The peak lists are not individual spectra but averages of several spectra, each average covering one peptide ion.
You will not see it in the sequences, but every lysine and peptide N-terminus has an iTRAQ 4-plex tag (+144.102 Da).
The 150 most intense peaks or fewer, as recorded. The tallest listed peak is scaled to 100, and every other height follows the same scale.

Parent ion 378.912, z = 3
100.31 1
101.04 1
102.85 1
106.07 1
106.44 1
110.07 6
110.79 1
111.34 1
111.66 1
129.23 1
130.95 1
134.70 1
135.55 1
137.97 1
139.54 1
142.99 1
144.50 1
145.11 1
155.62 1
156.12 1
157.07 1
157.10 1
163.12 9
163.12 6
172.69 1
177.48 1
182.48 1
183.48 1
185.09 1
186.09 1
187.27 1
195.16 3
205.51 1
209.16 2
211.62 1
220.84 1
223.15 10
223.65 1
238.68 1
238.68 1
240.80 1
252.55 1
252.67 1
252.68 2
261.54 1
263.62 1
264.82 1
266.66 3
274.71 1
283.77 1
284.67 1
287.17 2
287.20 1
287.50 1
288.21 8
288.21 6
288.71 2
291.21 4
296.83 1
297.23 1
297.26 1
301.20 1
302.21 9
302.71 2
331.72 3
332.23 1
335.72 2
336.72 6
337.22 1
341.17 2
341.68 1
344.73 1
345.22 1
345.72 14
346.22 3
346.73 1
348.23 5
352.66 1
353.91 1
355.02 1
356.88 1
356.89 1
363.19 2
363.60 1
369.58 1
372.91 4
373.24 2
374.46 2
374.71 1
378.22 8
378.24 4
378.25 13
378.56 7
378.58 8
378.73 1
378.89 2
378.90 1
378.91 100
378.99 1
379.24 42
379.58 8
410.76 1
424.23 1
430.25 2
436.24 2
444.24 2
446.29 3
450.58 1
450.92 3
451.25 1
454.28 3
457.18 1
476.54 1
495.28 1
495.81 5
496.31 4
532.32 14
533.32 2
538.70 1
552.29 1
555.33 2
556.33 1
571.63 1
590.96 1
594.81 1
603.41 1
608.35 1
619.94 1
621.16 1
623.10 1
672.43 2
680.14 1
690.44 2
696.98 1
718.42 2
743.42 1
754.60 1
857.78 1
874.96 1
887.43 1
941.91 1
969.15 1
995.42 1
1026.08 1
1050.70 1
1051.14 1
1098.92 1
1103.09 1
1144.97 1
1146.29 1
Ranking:
  KSVSPGK	0.99
Mods: only the fixed ones
Molecular formula: C42[13C]9H91N12[15N]3O13
Matched intensity: 54%
Backbone bonds with an ion: 6 of 6
Ions assigned:
378.91,parent+++
379.24,parent+++ 13C
345.72,b4++
532.32,y4
223.15,y3++
302.21,b3++
379.58,parent+++ 13C2
336.72,b4-H2O++
348.23,y2
372.91,parent-H2O+++
291.21,y1
346.22,b4++ 13C
266.66,y4++
302.71,b3++ 13C
373.24,parent-H2O+++ 13C
209.16,b1++
718.42,y6
672.43,b4-H2O
533.32,y4 13C
690.44,b4
145.11,tag ion
252.67,b2++
337.22,b4-H2O++ 13C
346.73,b4++ 13C2
223.65,y3++ 13C
603.41,b3

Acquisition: Taxon: Plasmodium falciparum. The peptide ions were fragmented by HCD.